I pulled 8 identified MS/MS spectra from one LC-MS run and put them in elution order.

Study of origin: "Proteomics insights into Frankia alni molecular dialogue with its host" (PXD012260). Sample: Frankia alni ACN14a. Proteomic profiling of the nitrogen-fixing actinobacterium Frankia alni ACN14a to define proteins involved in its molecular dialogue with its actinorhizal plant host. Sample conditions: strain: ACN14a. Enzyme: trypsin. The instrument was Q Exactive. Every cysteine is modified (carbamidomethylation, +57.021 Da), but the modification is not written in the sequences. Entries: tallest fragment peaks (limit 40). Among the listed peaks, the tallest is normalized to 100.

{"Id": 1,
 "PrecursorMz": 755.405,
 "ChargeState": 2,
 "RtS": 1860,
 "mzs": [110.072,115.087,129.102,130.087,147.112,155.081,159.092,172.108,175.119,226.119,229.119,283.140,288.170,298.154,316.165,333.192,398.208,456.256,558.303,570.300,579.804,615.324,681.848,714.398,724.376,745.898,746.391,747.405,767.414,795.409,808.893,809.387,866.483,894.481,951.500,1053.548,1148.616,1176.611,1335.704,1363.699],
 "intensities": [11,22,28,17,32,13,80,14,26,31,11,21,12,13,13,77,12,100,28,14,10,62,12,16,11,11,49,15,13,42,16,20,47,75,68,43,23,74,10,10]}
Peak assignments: y1 147.112; y2 333.192; y4 558.303; y5 615.324; y6 714.398; y11 1053.548; b4 456.256; b6 570.300; b8 724.376; b9 795.409; b9^2+ 398.208; b10 894.481; b11 951.500; b13 1176.611; b14^2+ 681.848; y1-H2O 129.102; y1-NH3 130.087; y2-NH3 316.165; b13-H2O^2+ 579.804; a9 767.414; a10 866.483; a13 1148.616; prec-H2O^2+ 745.898; prec-NH3^2+ 746.391; int. GP 155.081; int. PQ 226.119; int. LD 229.119; int. GPQ 283.140; W immonium 159.092
Interpretation: RALDGGPGAVGPQWK isolated at M+1 (0.99)
Calculated mass: 1507.7896 Da; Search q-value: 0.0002; Organism: Frankia alni; Neutral mass: 1508.795 Da (M+1 peak)

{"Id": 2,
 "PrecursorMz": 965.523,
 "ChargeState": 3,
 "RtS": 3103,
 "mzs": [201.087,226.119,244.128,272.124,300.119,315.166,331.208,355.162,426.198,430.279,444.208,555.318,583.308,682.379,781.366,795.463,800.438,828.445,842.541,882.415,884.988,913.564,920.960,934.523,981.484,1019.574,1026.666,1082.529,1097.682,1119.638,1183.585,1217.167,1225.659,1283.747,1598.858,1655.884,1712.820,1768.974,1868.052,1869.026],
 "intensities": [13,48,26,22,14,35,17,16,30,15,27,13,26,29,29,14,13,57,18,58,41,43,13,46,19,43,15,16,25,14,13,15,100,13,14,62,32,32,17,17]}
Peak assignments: y3 331.208; y4 430.279; y9 913.564; y11 1097.682; y13 1283.747; y17 1598.858; y18 1655.884; y18^2+ 828.445; y19 1768.974; y19^2+ 884.988; y20 1868.052; y20^2+ 934.523; y22^2+ 1019.574; y24^2+ 1119.638; y26^2+ 1225.659; b3 244.128; b4 315.166; b5 444.208; y26-NH3^2+ 1217.167; b3-H2O 226.119; b5-H2O 426.198; int. AE 201.087; int. AAE 272.124; int. PDS 300.119; int. PDSLGI 583.308
Interpretation: ATAAEPDSLGIVIGGSGNGEAIAANKVVGVR isolated at M+1 (0.90)
Calculated mass: 2892.5305 Da; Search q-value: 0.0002; Organism: Frankia alni; Neutral mass: 2893.547 Da (M+1 peak)

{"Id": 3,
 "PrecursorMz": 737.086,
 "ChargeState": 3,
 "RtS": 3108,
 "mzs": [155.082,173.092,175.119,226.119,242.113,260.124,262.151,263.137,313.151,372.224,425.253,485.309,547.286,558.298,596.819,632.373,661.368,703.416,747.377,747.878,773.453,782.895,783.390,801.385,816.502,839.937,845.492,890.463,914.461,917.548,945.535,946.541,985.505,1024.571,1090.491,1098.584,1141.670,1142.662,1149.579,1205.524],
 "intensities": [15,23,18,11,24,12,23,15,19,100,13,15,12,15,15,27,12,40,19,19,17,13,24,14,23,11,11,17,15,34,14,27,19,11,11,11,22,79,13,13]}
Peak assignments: y4 372.224; y5 485.309; y6 632.373; y7 703.416; y8 816.502; y9 917.548; b8^2+ 425.253; b11^2+ 596.819; int. PGA 226.119
Interpretation: KAHGDKVILDDVTLAFLPGAK isolated at M+1 (0.90)
Calculated mass: 2207.2314 Da; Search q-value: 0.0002; Organism: Frankia alni; Neutral mass: 2208.236 Da (M+1 peak)

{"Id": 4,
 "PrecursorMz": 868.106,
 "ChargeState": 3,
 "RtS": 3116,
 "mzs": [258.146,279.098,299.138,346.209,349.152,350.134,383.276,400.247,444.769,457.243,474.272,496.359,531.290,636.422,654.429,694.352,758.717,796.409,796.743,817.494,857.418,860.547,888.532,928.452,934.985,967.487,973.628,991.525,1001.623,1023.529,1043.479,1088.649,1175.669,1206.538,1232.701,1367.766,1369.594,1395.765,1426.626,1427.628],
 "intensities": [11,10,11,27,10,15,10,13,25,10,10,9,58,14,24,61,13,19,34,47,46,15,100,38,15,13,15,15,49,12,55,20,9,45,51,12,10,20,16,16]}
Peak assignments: y3 346.209; y4 474.272; y5 531.290; y6 694.352; y7 857.418; y8 928.452; y9 1043.479; y10 1206.538; y11 1369.594; y12 1426.626; b3 383.276; b4 496.359; b6 654.429; b7 817.494; b8 888.532; b8^2+ 444.769; b9 1001.623; b10 1088.649; b11 1175.669; b12 1232.701; b13 1395.765; y2-NH3 258.146; y4-NH3 457.243; b6-H2O 636.422; b7-H2O^2+ 400.247; a13 1367.766; int. YD 279.098; int. YGQ 349.152; int. YDA 350.134; y12 M+1 1427.628
Interpretation: RIILGTYALSSGYYDAYYGQAQK isolated at M+1 (0.99)
Calculated mass: 2600.2911 Da; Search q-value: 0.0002; Organism: Frankia alni; Neutral mass: 2601.296 Da (M+1 peak)

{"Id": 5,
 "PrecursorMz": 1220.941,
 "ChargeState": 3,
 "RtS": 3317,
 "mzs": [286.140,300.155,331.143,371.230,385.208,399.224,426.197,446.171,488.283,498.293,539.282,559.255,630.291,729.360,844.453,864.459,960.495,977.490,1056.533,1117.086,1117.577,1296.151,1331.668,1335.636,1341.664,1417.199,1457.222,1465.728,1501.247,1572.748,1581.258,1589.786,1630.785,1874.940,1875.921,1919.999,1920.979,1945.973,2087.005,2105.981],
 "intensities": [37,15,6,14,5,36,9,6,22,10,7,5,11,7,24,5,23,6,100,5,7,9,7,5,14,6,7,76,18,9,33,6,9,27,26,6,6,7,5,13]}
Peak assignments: y4 488.283; y8 844.453; y10 1056.533; y13 1341.664; y18 1919.999; y18^2+ 960.495; y21^2+ 1117.086; y25^2+ 1296.151; y26^2+ 1331.668; y28^2+ 1417.199; y29^2+ 1465.728; y30^2+ 1501.247; y31^2+ 1581.258; y32^2+ 1630.785; b3 286.140; b4 399.224; b5 498.293; b7 729.360; y29-NH3^2+ 1457.222; y31-NH3^2+ 1572.748; a4 371.230; int. DAL 300.155; int. VCA 331.143; int. AELA 385.208
Interpretation: VDALVCAPGNAGTAELAEPRPLDVADPDAVADLAER isolated at M+2 (0.90)
Calculated mass: 3657.7945 Da; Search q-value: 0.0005; Organism: Frankia alni; Neutral mass: 3659.801 Da (M+2 peak)

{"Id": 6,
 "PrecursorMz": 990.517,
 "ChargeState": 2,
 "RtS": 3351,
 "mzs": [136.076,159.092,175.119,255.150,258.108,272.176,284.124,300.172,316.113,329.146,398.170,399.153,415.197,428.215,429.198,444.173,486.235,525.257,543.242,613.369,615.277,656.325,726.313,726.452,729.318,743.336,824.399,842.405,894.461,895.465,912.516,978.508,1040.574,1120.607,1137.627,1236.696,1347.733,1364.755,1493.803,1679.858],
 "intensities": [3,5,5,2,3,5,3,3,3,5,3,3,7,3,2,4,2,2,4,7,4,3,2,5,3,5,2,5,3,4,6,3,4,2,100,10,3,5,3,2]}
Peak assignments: y1 175.119; y5 613.369; y6 726.452; y8 912.516; y10 1040.574; y11 1137.627; y12 1236.696; y13 1364.755; y14 1493.803; y16 1679.858; b2 300.172; b3 415.197; b4 486.235; b5 615.277; b6 743.336; b7 842.405; y11-NH3 1120.607; y13-NH3 1347.733; b6-NH3 726.313; b7-H2O 824.399; a2 272.176; int. EQ 258.108; int. DAE 316.113; int. AEQ 329.146; int. AEQV 428.215; int. LDAE 429.198; int. DAEQ 444.173; W immonium 159.092
Interpretation: WLDAEQVPGAGELPVIER isolated at M+1 (0.99)
Calculated mass: 1978.0160 Da; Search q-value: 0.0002; Organism: Frankia alni; Neutral mass: 1979.019 Da (M+1 peak)

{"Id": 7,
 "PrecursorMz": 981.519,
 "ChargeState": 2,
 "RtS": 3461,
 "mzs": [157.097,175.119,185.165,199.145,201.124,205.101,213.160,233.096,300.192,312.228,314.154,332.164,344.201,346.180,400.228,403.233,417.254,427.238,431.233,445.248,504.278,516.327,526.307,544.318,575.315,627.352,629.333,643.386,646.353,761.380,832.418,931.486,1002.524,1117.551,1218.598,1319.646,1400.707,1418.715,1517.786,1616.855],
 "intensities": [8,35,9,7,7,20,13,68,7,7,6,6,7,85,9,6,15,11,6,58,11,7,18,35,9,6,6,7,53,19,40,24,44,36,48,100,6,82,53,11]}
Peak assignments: y1 175.119; y3 403.233; y4 504.278; y5 575.315; y6 646.353; y7 761.380; y8 832.418; y9 931.486; y10 1002.524; y11 1117.551; y12 1218.598; y13 1319.646; y14 1418.715; y15 1517.786; y16 1616.855; b2 233.096; b3 346.180; b4 445.248; b5 544.318; b6 643.386; y6-NH3 629.333; y14-H2O 1400.707; b4-H2O 427.238; b5-H2O 526.307; a2 205.101; a4 417.254; int. LV-CO 185.165; int. VV 199.145; int. VT 201.124; int. LV 213.160; int. VVT 300.192; int. LVV 312.228; int. MLV 344.201
Interpretation: TMLVVVTTDAVADAATLDR (0.99)
Calculated mass: 1961.0139 Da; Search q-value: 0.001; Organism: Frankia alni; Neutral mass: 1961.023 Da

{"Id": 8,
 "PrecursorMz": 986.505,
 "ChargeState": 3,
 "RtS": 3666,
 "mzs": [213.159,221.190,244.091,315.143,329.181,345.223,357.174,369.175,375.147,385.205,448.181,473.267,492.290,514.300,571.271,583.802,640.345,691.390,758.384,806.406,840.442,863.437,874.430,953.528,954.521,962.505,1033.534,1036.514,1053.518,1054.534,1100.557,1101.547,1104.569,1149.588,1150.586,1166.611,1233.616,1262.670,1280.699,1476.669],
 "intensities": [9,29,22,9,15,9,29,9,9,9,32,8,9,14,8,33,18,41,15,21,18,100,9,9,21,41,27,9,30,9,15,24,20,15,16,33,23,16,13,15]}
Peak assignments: y3 345.223; y4 492.290; y7 691.390; y8 806.406; y9 863.437; y10 962.505; y11 1033.534; y12 1104.569; y13 1233.616; b3 244.091; b4 357.174; b6 571.271; b9 840.442; b10 953.528; a4 329.181; int. IV 213.159; int. GIVD 385.205
Interpretation: DAGIVDVGIIVGETAAEIEAAVGDGAAFGIR isolated at M+1 (0.90)
Calculated mass: 2955.5189 Da; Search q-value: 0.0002; Organism: Frankia alni; Neutral mass: 2956.493 Da (M+1 peak)